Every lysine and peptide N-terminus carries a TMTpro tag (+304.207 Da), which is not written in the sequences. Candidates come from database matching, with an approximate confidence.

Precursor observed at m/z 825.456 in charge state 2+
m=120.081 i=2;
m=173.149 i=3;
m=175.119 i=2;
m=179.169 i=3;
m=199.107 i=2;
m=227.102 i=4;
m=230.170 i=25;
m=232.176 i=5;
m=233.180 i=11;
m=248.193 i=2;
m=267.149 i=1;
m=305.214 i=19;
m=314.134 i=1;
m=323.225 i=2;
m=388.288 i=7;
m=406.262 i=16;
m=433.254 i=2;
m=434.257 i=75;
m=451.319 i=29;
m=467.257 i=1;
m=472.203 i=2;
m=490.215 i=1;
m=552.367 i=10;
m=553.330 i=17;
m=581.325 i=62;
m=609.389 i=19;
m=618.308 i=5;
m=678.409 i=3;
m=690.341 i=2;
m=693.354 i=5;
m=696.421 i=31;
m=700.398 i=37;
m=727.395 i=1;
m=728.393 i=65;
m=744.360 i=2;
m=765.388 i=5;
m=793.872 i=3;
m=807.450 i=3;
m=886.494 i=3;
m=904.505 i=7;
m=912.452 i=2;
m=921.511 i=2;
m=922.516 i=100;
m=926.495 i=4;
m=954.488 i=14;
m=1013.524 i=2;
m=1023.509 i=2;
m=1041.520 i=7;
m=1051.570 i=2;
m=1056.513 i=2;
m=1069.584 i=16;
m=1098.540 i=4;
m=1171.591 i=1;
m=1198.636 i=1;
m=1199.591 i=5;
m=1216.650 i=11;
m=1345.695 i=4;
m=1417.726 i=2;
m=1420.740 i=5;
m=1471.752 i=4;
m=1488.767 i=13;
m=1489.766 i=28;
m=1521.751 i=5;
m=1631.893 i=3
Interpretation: EFFPESGTK (very strong, 99%)
Chemical formula: C64[13C]14H118N12[15N]4O22
Calculated monoisotopic mass: 1648.8958 Da
Explained intensity: 78%
Bonds covered: 7 of 8
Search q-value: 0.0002
Taxon: Mus musculus
Precursor neutral mass: 1648.897 Da
Residues whose order the peaks leave open: P4-E5
Assigned peaks: {"922.516": "y6", "434.257": "b1", "728.393": "b3", "581.325": "b2", "700.398": "a3", "696.421": "y4", "451.319": "y1", "609.389": "y3", "305.214": "tag ion", "553.330": "a2", "1069.584": "y7", "406.262": "a1", "954.488": "b5", "1216.650": "y8", "552.367": "y2", "1041.520": "b6", "904.505": "y6-18", "1199.591": "b8", "227.102": "internal-PE", "926.495": "a5", "1098.540": "b7", "678.409": "y4-18", "120.081": "imm(F)", "1013.524": "a6", "472.203": "internal-PESGT", "1051.570": "y7-18", "1023.509": "b6-18", "199.107": "internal-PE-28", "1171.591": "a8", "314.134": "internal-PES", "1198.636": "y8-18"}

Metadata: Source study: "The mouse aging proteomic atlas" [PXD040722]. The sample was obtained from Mus musculus. Recorded for this sample: strain: C57BL/6J; genotype: wild type; mixed in run: ages 6, 15, 24 and 30 months. Digestion protease: trypsin. Acquired on Orbitrap Fusion Lumos.